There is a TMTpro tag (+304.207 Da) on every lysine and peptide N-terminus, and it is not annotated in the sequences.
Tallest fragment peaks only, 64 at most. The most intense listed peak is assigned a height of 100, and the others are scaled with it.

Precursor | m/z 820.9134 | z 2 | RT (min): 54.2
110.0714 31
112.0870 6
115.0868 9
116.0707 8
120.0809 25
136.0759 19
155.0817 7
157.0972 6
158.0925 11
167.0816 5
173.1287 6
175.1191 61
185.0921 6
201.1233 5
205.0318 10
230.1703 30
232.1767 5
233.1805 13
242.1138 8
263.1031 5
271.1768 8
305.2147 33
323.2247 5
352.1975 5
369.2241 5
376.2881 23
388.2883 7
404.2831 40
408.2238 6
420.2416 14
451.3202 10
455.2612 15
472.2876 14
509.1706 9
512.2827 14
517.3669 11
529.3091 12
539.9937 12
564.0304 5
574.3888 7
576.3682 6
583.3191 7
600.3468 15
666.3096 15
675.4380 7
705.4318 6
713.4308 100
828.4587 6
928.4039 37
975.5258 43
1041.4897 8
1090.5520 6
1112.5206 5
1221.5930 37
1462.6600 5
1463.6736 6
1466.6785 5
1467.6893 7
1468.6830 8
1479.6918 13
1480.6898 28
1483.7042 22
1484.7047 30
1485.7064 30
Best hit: DMDFDIAGPSIR (prob. 0.99)
Modifications: only the fixed ones
Elemental formula: C65[13C]7H114N16[15N]2O23S
Monoisotopic mass: 1639.8200 Da
Matched intensity: 56%
Protein: Non-selective voltage-gated ion channel VDAC1 (VDAC1, P21796)
Protein's organism: Homo sapiens
Observed mass: 1639.812 Da
Termini: one end was not made by the enzyme
Residues whose order the peaks leave open: P9-I11
Identified fragments: 112.0870: Imm-R-NH3; 120.0809: Imm-F; 155.0817: int. GP; 157.0972: int. PS-CO; 158.0925: y1-NH3; 167.0816: int. PS-H2O; 173.1287: int. SI-CO; 175.1191: y1; 185.0921: int. PS; 201.1233: int. SI; 242.1138: int. GPS; 263.1031: int. DF; 271.1768: y2-NH3; 305.2147: intact tag; 420.2416: b1; 455.2612: y4-NH3; 472.2876: y4; 509.1706: int. MDFD; 512.2827: y5-NH3; 529.3091: y5; 583.3191: y6-NH3; 600.3468: y6; 666.3096: b3; 713.4308: y7; 828.4587: y8; 928.4039: b5; 975.5258: y9; 1041.4897: b6; 1090.5520: y10; 1112.5206: b7; 1221.5930: y11

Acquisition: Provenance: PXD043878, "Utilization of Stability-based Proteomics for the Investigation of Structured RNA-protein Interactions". The sample was taken from Homo sapiens. The sample: strain: LNCaP; material: nuclear lysate. The sample was digested using trypsin. Acquisition details: instrument Orbitrap Exploris 480, fragmentation HCD.